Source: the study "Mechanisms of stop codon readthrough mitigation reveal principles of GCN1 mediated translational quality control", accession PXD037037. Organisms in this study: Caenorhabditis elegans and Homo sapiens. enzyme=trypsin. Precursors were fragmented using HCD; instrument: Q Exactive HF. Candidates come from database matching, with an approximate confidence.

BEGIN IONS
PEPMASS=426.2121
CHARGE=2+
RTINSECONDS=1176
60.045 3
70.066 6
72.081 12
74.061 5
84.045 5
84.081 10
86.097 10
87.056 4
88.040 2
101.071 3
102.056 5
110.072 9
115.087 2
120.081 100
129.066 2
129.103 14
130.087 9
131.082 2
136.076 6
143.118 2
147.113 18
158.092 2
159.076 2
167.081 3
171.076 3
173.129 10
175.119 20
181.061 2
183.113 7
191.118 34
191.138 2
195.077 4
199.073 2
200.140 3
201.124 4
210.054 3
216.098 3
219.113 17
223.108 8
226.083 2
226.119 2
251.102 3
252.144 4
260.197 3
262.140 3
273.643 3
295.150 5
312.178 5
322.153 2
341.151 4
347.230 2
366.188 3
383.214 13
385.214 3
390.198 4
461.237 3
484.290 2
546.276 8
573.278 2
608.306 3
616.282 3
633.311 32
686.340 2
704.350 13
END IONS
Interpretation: FASYAHR, 99%
PTMs: none; Calculated monoisotopic mass: 850.4086 Da; Mass error: +1.2 ppm; Matched intensity: 60%; Bond coverage: 6 of 6; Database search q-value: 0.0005
Fragment matches:
60.045 → immonium S
110.072 → immonium H
120.081 → immonium F
131.082 → internal-AS-CO
136.076 → immonium Y
158.092 → y1-NH3
159.076 → internal-AS
175.119 → y1
191.118 → a2
219.113 → b2
223.108 → internal-SY-CO
251.102 → internal-SY
273.643 → y4^2+
295.150 → y2-NH3
312.178 → y2
366.188 → y3-NH3
383.214 → y3
546.276 → y4
616.282 → y5-NH3
633.311 → y5
686.340 → y6-H2O
704.350 → y6